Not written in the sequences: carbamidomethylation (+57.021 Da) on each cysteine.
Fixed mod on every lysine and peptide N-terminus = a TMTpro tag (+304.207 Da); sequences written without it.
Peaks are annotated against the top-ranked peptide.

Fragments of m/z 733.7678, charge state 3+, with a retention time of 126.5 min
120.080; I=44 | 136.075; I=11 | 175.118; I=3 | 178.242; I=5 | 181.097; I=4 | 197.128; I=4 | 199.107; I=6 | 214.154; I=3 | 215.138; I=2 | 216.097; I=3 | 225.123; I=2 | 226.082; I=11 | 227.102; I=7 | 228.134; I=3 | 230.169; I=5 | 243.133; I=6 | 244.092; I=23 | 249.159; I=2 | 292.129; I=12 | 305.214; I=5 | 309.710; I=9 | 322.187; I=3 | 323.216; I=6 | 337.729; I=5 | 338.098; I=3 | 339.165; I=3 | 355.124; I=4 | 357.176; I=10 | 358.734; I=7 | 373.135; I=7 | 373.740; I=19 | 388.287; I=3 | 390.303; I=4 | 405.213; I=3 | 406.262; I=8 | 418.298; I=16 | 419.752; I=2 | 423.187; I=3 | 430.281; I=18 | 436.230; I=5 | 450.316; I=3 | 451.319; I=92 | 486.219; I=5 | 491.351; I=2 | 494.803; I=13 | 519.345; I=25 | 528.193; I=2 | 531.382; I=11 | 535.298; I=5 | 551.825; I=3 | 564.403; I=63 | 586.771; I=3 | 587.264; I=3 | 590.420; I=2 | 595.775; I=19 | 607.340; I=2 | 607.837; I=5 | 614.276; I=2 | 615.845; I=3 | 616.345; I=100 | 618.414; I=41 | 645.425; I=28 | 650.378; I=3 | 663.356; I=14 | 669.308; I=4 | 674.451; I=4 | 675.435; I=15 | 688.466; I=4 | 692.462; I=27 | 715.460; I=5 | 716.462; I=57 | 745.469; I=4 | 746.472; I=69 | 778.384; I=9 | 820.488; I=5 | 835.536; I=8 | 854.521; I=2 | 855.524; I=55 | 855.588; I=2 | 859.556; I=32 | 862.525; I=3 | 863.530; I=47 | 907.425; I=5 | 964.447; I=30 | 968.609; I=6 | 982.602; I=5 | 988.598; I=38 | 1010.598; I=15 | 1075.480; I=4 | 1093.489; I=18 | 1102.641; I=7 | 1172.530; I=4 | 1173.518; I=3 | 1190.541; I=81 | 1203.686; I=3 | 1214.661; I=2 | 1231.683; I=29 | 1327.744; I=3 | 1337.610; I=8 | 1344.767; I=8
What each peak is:
  136.075 imm Y
  305.214 tag ion
  339.165 int LEN-H2O
  355.124 int ENE-H2O
  357.176 int LEN
  373.135 int ENE
  405.213 int IYQ
  406.262 b1
  419.752 y4-NH3 2+
  451.319 y1
  486.219 int LENE
  491.351 a2
  519.345 b2
  564.403 y2
  590.420 a3
  618.414 b3
  674.451 y3-H2O
  675.435 y3-NH3
  692.462 y3
  746.472 b4
  855.524 y4
  859.556 b5
  968.609 y5
  988.598 b6
  1102.641 b7
  1203.686 a8
  1214.661 b8-NH3
  1231.683 b8
  1327.744 b9-NH3
  1344.767 b9
Sequence: TIVQLENEIYQIK - 0.99
Mods: only the fixed ones | Elemental formula: C88[13C]14H169N19[15N]4O29 | Calculated monoisotopic mass: 2198.2808 Da | Share of listed intensity explained: 43% | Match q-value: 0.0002 | Observed mass: 2198.282 Da | Residues the ladder does not order: none
Probable second peptide in the scan: IINAFFPEGEDQVNFR/3 at m/z 734.05, with y1 175.118, y2 322.187, y3 436.230, b2 531.382, y4 535.298, b3 645.425, y5 663.356, b4 716.462, y6 778.384, b5 863.530, y7 907.425, y8 964.447, b6 1010.598, y9 1093.489, y10 1190.541, y11 1337.610

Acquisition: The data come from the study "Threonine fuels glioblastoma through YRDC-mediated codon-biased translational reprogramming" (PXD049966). Species sampled: Homo sapiens. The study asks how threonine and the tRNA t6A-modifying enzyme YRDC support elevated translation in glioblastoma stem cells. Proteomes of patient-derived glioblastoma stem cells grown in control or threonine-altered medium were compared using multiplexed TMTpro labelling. Experimental condition: strain: GSC456; material: glioblastoma stem cells; health: glioblastoma; fraction: 04. Protein digestion was performed with trypsin. Acquired on Orbitrap Fusion Lumos with HCD.